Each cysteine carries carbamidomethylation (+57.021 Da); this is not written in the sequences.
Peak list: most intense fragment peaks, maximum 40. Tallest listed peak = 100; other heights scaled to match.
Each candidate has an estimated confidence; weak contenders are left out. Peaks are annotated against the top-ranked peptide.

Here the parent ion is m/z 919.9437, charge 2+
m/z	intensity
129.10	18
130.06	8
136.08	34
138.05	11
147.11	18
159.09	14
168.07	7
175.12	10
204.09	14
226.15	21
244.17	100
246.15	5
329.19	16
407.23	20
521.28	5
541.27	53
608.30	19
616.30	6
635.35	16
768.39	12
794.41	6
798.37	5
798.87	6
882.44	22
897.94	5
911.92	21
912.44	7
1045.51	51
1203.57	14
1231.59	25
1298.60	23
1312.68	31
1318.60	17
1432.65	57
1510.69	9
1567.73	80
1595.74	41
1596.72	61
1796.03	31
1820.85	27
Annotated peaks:
  244.17 y2
  1567.73 a13
  1596.72 b13 13C
  1432.65 b12
  541.27 b5
  1045.51 b9
  1595.74 b13
  136.08 Imm-Y
  1231.59 b10
  1298.60 y10
  882.44 b8
  226.15 y2-H2O
  407.23 y3
  608.30 y5
  129.10 y1-H2O
  147.11 y1
  1318.60 b11
  329.19 b3
  159.09 Imm-W
  768.39 b7
  1510.69 y12
  798.87 b13^2 13C
  616.30 b10^2
  521.28 y4
  798.37 b13^2
Match: ATRPDQVNYWSNYPK (near certain, 99%)
Calculated monoisotopic mass: 1837.8747 Da; Error: -1.0 ppm; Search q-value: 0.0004; Order taken from the database: A1-R3, P4-D5, Q6-V7

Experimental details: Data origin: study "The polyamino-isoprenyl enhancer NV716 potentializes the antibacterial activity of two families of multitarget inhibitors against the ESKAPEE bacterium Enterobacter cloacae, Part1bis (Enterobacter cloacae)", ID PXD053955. The sample under study is from Enterobacter cloacae. Conditions of this sample: strain: ATCC 23355; material: cell lysate; extract: streptavidin enrichment of click-labelled proteins. The protein sample was treated with trypsin for digestion. What were the spectra measured on? Q Exactive Plus. Fragment m/z values are singly charged equivalents where a charge could be assigned, and as recorded otherwise.